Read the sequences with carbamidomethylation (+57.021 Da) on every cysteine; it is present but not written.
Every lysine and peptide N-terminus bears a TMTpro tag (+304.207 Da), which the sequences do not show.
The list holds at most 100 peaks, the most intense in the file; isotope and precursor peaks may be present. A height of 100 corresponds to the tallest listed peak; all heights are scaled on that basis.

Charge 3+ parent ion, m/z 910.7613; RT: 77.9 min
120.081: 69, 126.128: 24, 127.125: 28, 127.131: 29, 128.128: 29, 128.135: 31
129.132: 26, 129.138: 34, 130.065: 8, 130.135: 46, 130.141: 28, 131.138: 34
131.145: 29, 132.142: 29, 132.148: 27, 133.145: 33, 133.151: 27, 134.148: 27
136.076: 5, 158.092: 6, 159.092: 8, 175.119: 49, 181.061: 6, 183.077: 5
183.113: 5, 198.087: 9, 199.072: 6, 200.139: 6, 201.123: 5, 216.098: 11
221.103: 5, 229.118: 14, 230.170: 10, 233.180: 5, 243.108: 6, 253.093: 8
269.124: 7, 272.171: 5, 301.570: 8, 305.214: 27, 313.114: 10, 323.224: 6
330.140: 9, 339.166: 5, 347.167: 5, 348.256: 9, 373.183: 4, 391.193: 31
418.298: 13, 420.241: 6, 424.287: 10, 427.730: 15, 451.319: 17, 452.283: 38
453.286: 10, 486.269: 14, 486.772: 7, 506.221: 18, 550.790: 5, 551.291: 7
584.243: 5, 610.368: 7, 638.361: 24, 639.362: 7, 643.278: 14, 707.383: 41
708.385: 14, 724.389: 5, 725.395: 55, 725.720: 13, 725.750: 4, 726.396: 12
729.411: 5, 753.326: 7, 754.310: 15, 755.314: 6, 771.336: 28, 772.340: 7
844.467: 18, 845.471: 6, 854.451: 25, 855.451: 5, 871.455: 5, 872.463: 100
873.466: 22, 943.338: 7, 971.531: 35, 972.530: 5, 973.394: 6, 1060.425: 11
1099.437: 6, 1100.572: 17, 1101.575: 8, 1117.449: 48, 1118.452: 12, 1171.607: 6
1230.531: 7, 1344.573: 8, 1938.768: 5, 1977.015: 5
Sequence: FWSFVEASQNIGSSDQHDTDR
Chance of being right: 0.99
Elemental formula: C112[13C]7H173N31[15N]2O41 | Mass error: -0.8 ppm | Backbone bonds with an ion: 17 of 20
Peak assignments: [(120.081, "immonium F"), (126.128, "reporter"), (127.125, "reporter"), (127.131, "reporter"), (128.128, "reporter"), (128.135, "reporter"), (129.132, "reporter"), (129.138, "reporter"), (130.135, "reporter"), (130.141, "reporter"), (131.138, "reporter"), (131.145, "reporter"), (132.142, "reporter"), (132.148, "reporter"), (133.145, "reporter"), (133.151, "reporter"), (134.148, "reporter"), (158.092, "y1-NH3"), (159.092, "immonium W"), (175.119, "y1"), (198.087, "SQ-H2O internal"), (201.123, "VE-CO internal"), (216.098, "SQ internal"), (229.118, "VE internal"), (243.108, "QN internal"), (253.093, "HD internal"), (305.214, "intact tag"), (330.140, "SQN internal"), (373.183, "y3-H2O"), (391.193, "y3"), (424.287, "a1"), (452.283, "b1"), (453.286, "b1 M+1"), (506.221, "y4"), (610.368, "a2"), (638.361, "b2"), (639.362, "b2 M+1"), (643.278, "y5"), (707.383, "b3-H2O"), (708.385, "b3-H2O M+1"), (725.395, "b3"), (726.396, "b3 M+1"), (753.326, "y6-H2O"), (754.310, "y6-NH3"), (755.314, "y6-NH3 M+1"), (771.336, "y6"), (772.340, "y6 M+1"), (844.467, "a4"), (845.471, "a4 M+1"), (854.451, "b4-H2O"), (855.451, "b4-H2O M+1"), (872.463, "b4"), (873.466, "b4 M+1"), (971.531, "b5"), (972.530, "b5 M+1"), (973.394, "y8"), (1060.425, "y9"), (1099.437, "y10-H2O"), (1100.572, "b6"), (1101.575, "b6 M+1"), (1117.449, "y10"), (1118.452, "y10 M+1"), (1171.607, "b7"), (1230.531, "y11"), (1344.573, "y12")]

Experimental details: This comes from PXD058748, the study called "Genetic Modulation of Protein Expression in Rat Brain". organism=Rattus norvegicus. Sample conditions: material: whole brain. The digestion used trypsin. The fragmentation method was HCD, and the measurements were made on Orbitrap Fusion.